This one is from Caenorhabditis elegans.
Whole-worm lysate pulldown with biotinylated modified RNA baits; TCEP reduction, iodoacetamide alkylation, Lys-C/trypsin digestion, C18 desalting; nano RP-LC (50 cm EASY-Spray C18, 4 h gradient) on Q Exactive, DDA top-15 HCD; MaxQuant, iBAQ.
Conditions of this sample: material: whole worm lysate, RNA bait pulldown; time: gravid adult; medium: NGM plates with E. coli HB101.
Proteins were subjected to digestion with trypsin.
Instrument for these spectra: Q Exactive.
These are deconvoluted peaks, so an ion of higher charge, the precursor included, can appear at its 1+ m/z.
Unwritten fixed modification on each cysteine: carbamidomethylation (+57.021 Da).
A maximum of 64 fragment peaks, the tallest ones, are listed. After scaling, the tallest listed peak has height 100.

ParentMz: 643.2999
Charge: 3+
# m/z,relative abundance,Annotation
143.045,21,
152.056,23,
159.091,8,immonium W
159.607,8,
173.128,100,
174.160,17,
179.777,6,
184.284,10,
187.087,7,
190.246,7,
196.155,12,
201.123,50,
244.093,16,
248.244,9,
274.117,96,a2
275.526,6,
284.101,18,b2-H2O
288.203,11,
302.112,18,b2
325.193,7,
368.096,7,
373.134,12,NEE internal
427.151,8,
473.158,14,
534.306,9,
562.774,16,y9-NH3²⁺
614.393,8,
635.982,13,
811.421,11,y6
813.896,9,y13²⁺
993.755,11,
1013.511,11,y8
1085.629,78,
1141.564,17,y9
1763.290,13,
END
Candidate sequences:
#1 DWNEELQTTFEMTRK (confidence 0.90)
Modified residues: none | Calculated mass: 1926.8782 Da | Mass error: -0.2 ppm | Explained intensity: 32% | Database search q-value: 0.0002 | Organism: Caenorhabditis elegans | Neutral mass: 1926.878 Da